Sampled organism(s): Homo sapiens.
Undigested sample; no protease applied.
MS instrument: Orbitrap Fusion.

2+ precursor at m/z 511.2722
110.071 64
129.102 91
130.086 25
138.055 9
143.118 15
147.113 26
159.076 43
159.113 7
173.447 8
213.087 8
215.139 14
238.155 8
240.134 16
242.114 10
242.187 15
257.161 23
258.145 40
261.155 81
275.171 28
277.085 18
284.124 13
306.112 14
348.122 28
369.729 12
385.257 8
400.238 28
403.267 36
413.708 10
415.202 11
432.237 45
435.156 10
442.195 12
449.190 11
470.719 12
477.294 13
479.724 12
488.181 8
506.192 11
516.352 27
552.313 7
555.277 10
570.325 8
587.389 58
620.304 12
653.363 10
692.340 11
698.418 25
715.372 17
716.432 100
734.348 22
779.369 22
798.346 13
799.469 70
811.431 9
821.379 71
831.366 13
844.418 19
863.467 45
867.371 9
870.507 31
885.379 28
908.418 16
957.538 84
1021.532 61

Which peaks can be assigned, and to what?
129.10 (y1-H2O); 130.09 (y1-NH3); 147.11 (y1); 159.08 (b2); 242.11 (b3-CH4SO); 257.16 (y2-H2O); 258.15 (y2-NH3); 275.17 (y2); 306.11 (b3); 348.12 (int AM(ox)E); 385.26 (y3-H2O); 400.24 (y7-CH4SO 2+); 403.27 (y3); 432.24 (y7 2+); 435.16 (b4); 442.20 (b5-CH4SO); 488.18 (b5-H2O); 506.19 (b5); 516.35 (y4); 555.28 (b6-CH4SO); 587.39 (y5); 698.42 (y6-H2O); 716.43 (y6); 799.47 (y7-CH4SO); 811.43 (b8-CH4SO); 863.47 (y7); 870.51 (y8-CH4SO); 1021.53 (prec)

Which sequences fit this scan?
1. SAM(ox)EALKQK - firm, 99%

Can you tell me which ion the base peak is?
Ion y6 is the peak at m/z 716.432: the last 6 residues (EALKQK), charge 1+.

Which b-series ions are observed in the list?
b2, b3, b4 and b5.